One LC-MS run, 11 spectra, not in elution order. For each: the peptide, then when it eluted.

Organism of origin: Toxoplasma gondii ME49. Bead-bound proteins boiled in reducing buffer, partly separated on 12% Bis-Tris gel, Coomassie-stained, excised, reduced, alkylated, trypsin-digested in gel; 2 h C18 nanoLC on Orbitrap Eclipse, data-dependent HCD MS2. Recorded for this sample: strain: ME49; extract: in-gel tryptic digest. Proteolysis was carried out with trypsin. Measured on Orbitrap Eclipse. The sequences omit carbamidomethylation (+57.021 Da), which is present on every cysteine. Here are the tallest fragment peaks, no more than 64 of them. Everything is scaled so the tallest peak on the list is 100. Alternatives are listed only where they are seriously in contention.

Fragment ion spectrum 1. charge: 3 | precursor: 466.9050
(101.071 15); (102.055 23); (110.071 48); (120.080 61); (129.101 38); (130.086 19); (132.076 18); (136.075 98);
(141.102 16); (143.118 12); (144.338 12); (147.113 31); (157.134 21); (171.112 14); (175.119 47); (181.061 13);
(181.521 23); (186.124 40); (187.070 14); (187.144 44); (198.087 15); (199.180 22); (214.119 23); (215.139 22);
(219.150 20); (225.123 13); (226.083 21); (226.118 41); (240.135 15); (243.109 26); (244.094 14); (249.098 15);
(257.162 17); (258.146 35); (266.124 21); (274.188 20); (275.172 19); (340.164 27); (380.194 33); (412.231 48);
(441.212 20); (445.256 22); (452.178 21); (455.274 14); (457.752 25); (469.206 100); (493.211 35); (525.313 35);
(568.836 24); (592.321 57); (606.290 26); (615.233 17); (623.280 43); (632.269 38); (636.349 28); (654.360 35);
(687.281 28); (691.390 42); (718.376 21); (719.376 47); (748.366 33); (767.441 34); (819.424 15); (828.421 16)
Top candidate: PQNEYIELHQK
ID confidence: 99%
Annotation: y_1 147.11; y_2 275.17; y_3 412.23; y_4 525.31; y_5 654.36; y_6 767.44; b_2 226.12; b_3 340.16; b_4 469.21; b_5 632.27; y_1-H2O 129.10; y_1-NH3 130.09; y_2-H2O 257.16; y_2-NH3 258.15; y_5-H2O 636.35; b_4-NH3 452.18; b_5-NH3 615.23; a_4 441.21; int ELH 380.19; Q immonium 101.07; E immonium 102.06; H immonium 110.07; Y immonium 136.08
Eluted at 24.4 min

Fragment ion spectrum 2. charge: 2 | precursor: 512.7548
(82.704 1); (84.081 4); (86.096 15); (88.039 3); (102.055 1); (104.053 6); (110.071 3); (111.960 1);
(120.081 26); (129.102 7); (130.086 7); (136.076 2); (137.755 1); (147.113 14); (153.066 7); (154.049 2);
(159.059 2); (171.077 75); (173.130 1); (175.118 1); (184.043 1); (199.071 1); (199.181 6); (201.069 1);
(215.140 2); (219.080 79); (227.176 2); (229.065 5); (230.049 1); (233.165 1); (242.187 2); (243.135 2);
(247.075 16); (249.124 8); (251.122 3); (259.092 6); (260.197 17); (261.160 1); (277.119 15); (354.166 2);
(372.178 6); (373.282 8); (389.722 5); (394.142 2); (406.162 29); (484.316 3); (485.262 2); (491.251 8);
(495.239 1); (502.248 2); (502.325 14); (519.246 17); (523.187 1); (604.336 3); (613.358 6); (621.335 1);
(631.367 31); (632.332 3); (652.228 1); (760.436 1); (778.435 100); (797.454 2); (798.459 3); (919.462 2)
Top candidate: DMFEEILK
ID confidence: 99%
Annotation: y_1 147.11; y_2 260.20; y_3 373.28; y_4 502.33; y_5 631.37; y_6 778.44; y_6(2+) 389.72; b_2 247.08; b_3 394.14; b_4 523.19; b_5 652.23; y_1-H2O 129.10; y_1-NH3 130.09; y_2-H2O 242.19; y_4-H2O 484.32; y_5-H2O 613.36; b_2-H2O 229.07; a_1 88.04; a_2 219.08; int IL-CO 199.18; int EI-CO 215.14; int IL 227.18; int EI 243.14; int FE-CO 249.12; int EE 259.09; int FE 277.12; int EEI-H2O 354.17; int EEI 372.18; int FEE 406.16; int EEIL 485.26; int FEEI 519.25; K-NH3 immonium 84.08; L/I immonium 86.10; E immonium 102.06; M immonium 104.05; F immonium 120.08
Eluted at 85.1 min

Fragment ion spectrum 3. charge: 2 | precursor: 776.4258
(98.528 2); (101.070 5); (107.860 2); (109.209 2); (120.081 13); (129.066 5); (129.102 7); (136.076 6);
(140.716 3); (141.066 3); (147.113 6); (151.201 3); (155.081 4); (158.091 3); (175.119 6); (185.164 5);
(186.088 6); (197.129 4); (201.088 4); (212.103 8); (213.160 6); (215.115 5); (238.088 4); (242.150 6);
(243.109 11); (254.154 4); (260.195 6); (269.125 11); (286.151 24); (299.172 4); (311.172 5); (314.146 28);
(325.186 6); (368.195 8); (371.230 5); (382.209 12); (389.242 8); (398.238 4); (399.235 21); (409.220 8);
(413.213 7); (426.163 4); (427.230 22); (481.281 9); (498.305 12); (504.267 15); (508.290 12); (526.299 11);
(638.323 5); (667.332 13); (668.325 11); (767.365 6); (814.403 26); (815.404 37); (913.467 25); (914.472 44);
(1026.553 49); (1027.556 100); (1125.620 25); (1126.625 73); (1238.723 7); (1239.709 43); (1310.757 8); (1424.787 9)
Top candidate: GAGGALVLVFYDELK
ID confidence: 99%
Annotation: y_1 147.11; y_2 260.20; y_3 389.24; y_4 504.27; y_5 667.33; y_6 814.40; y_7 913.47; y_8 1026.55; y_9 1125.62; b_2 129.07; b_3 186.09; b_4 243.11; b_5 314.15; b_6 427.23; b_7 526.30; y_1-H2O 129.10; y_3-H2O 371.23; b_6-H2O 409.22; b_7-H2O 508.29; a_2 101.07; a_3 158.09; a_4 215.12; a_5 286.15; a_6 399.24; a_7 498.31; int GAL 242.15; int GGAL 299.17; int FYD 426.16; F immonium 120.08; Y immonium 136.08
Eluted at 107.9 min

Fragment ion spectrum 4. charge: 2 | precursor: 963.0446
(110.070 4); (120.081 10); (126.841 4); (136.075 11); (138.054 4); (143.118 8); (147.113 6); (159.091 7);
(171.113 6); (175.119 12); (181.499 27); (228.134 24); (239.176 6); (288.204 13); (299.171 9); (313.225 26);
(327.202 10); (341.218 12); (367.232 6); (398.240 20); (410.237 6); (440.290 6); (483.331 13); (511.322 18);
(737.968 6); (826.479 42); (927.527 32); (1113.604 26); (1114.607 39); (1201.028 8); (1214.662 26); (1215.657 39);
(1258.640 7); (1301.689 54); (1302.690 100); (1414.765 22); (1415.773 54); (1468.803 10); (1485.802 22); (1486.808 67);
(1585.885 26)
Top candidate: LGGIVALSTWTPLAQELR
ID confidence: 99%
Annotation: y_1 175.12; y_2 288.20; y_7 826.48; y_8 927.53; y_9 1113.60; y_10 1214.66; y_11 1301.69; y_12 1414.77; y_13 1485.80; b_2 171.11; b_3 228.13; b_4 341.22; b_5 440.29; b_6 511.32; a_2 143.12; a_4 313.23; a_6 483.33; int GGIV 327.20; W immonium 159.09; y_10+i 1215.66
Eluted at 111.3 min

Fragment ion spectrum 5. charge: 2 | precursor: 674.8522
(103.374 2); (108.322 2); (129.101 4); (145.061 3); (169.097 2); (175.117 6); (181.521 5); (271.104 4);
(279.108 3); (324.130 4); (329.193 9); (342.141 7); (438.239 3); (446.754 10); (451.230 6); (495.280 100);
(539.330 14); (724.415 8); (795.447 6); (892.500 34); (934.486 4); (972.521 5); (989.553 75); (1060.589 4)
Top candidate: GSGSAPPAGQPLPGR
ID confidence: 99%
Annotation: y_1 175.12; y_3 329.19; y_5 539.33; y_7 724.42; y_8 795.45; y_9 892.50; y_9(2+) 446.75; y_10 989.55; y_10(2+) 495.28; y_11 1060.59; b_2 145.06; y_9-NH3(2+) 438.24; y_10-NH3 972.52; b_4-H2O 271.10; b_5-H2O 342.14; int AP 169.10; int PPAGQ 451.23
Eluted at 24.1 min

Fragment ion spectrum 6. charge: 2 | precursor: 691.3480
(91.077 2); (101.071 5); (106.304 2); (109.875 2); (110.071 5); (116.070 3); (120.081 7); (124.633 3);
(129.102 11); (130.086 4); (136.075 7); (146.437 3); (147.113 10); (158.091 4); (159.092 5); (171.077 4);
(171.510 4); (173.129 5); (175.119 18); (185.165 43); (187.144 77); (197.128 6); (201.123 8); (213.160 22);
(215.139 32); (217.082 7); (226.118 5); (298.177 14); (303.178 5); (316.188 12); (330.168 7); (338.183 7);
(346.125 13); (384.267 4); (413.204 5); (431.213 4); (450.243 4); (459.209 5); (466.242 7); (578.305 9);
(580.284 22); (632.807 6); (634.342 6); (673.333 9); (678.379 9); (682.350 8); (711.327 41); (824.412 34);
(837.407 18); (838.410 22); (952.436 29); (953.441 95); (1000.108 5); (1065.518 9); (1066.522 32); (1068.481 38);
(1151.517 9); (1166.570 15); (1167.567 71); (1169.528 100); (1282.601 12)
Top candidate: VLTDELMNQYR
ID confidence: 90%
Annotation: y_1 175.12; y_2 338.18; y_3 466.24; y_4 580.28; y_5 711.33; y_6 824.41; y_8 1068.48; y_9 1169.53; y_10 1282.60; b_2 213.16; y_1-NH3 158.09; y_9-H2O 1151.52; y_10-H2O(2+) 632.81; a_2 185.17; int LT-CO 187.14; int LT-H2O 197.13; int LT 215.14; int TD 217.08; int LTD 330.17; int TDE 346.13; int LTDE 459.21; Q immonium 101.07; Y immonium 136.08
Eluted at 66.5 min

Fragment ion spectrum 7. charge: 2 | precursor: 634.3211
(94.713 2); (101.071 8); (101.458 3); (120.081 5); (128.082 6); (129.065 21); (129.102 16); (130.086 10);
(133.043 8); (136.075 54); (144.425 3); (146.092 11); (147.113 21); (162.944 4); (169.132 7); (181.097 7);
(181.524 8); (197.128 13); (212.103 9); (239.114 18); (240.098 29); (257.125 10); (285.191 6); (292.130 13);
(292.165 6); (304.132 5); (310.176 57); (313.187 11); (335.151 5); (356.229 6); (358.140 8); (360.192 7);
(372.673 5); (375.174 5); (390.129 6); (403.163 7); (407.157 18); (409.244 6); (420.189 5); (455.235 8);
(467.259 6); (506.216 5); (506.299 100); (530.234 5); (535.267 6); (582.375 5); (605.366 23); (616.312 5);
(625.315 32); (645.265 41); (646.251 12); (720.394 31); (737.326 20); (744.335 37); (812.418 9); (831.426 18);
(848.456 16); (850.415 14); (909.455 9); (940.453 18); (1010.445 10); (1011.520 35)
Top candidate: QQYQDVPVYK
ID confidence: 99%
Annotation: y_1 147.11; y_2 310.18; y_3 409.24; y_4 506.30; y_5 605.37; y_6 720.39; y_7 848.46; y_8 1011.52; b_2 257.13; b_3 420.19; y_1-H2O 129.10; y_1-NH3 130.09; y_2-H2O 292.17; y_7-NH3 831.43; b_2-H2O 239.11; b_2-NH3 240.10; b_3-NH3 403.16; b_4-H2O 530.23; b_5-H2O 645.27; b_5-NH3 646.25; b_6-H2O 744.34; b_8-H2O 940.45; a_1 101.07; precursor-H2O(2+) 625.32; int VP-CO 169.13; int VP 197.13; int QY 292.13; int PVY 360.19; int YQD 407.16; Y immonium 136.08
Eluted at 36.3 min

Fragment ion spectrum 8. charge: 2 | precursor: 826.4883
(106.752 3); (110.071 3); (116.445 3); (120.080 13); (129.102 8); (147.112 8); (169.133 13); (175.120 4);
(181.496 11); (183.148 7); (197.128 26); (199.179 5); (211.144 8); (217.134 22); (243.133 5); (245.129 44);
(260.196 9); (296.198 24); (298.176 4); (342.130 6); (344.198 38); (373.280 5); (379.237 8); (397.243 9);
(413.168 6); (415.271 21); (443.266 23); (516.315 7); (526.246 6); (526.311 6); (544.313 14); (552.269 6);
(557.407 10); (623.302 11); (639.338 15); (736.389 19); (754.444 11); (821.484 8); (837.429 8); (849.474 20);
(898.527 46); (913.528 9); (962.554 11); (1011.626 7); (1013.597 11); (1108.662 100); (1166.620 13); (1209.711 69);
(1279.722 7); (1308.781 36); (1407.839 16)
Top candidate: FPVVTPLPEDAILIK
ID confidence: 99%
Annotation: y_1 147.11; y_2 260.20; y_3 373.28; y_5 557.41; y_8 898.53; y_9 1011.63; y_10 1108.66; y_11 1209.71; y_12 1308.78; y_13 1407.84; b_2 245.13; b_3 344.20; b_4 443.27; b_5 544.31; b_7 754.44; b_11 1166.62; y_1-H2O 129.10; b_5-H2O 526.31; a_2 217.13; a_4 415.27; int PV-CO 169.13; int PL-CO 183.15; int PV 197.13; int PL 211.14; int PVV 296.20; int VTP 298.18; int PED 342.13; int PVVT 397.24; int PEDA 413.17; int PLPED 552.27; int PLPEDA 623.30; int PEDAIL 639.34; F immonium 120.08
Eluted at 101.2 min

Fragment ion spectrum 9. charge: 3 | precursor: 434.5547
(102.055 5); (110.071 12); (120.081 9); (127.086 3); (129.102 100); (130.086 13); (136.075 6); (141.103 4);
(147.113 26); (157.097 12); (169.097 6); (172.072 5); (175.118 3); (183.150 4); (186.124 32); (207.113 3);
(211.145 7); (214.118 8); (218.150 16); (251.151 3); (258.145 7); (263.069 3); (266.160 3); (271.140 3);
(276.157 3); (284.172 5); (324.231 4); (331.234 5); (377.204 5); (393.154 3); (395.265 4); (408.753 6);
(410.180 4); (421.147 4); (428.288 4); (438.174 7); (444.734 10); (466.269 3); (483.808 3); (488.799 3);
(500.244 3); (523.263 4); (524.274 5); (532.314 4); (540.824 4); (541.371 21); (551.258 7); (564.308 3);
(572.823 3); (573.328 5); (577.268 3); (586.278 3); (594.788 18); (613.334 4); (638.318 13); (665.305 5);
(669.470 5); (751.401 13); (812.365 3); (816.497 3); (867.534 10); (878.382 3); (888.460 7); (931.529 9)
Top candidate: LGNEHLNFTEK
ID confidence: 99%
Annotation: y_1 147.11; y_2 276.16; y_3 377.20; y_4 524.27; y_5 638.32; y_6 751.40; y_7 888.46; y_7(2+) 444.73; y_10(2+) 594.79; b_5 551.26; y_1-H2O 129.10; y_1-NH3 130.09; y_2-H2O 258.15; y_8-H2O(2+) 500.24; y_10-NH3(2+) 586.28; a_5 523.26; int GNEH 438.17; E immonium 102.06; H immonium 110.07; F immonium 120.08
Eluted at 31.9 min

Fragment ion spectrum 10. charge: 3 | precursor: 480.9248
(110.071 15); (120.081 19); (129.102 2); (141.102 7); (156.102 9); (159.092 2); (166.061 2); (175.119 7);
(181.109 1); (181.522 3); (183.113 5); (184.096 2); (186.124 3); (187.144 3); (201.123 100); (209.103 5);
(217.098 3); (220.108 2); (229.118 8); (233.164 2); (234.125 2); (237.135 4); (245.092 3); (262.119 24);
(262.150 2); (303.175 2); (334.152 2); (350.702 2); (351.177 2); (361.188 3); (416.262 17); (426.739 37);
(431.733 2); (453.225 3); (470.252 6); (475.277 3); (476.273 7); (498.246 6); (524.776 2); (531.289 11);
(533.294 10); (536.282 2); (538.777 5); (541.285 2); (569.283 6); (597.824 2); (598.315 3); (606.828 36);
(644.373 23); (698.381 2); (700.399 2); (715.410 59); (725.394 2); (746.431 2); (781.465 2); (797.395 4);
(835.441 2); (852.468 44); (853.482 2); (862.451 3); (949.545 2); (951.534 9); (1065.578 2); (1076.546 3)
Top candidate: DIFNVHALDLQR
ID confidence: 99%
Annotation: y_1 175.12; y_2 303.18; y_3 416.26; y_4 531.29; y_5 644.37; y_6 715.41; y_7 852.47; y_7(2+) 426.74; y_8 951.53; y_8(2+) 476.27; y_9 1065.58; y_9(2+) 533.29; y_10(2+) 606.83; b_2 229.12; b_7 797.40; y_6-NH3 698.38; y_7-NH3 835.44; y_9-NH3(2+) 524.78; y_10-H2O(2+) 597.82; y_10-NH3(2+) 598.32; a_2 201.12; int HA-CO 181.11; int HA 209.10; int FN-CO 234.13; int VH 237.14; int FN 262.12; int NVH 351.18; int FNV 361.19; int FNVH 498.25; H immonium 110.07; F immonium 120.08
Eluted at 79.6 min

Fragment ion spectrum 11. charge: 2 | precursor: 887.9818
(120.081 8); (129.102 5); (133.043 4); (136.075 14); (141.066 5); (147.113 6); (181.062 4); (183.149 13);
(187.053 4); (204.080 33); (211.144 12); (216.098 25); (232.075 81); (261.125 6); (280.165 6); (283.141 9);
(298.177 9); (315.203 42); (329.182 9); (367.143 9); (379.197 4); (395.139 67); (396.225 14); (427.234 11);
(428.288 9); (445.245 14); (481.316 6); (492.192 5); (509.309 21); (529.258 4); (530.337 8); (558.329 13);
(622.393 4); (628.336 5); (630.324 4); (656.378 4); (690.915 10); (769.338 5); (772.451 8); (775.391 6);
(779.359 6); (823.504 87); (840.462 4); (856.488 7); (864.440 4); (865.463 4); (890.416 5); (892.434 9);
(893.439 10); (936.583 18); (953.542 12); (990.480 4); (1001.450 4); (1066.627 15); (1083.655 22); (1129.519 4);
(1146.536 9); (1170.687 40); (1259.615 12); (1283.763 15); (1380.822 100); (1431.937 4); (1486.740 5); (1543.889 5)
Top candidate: CAYPLSFIPNALLPAK
ID confidence: 99%
Annotation: y_1 147.11; y_3 315.20; y_4 428.29; y_8 823.50; y_9 936.58; y_10 1083.66; y_11 1170.69; y_12 1283.76; y_13 1380.82; y_13(2+) 690.92; y_14 1543.89; y_14(2+) 772.45; b_2 232.08; b_3 395.14; b_4 492.19; y_1-H2O 129.10; y_3-NH3 298.18; y_10-NH3 1066.63; b_10-NH3 1146.54; a_1 133.04; a_2 204.08; a_3 367.14; int PL-CO 183.15; int PL 211.14; int YP 261.13; int PNA 283.14; int IPNA 396.23; int AYPL 445.25; int PNALL 509.31; int PLSFI 558.33; F immonium 120.08; Y immonium 136.08
Eluted at 108.3 min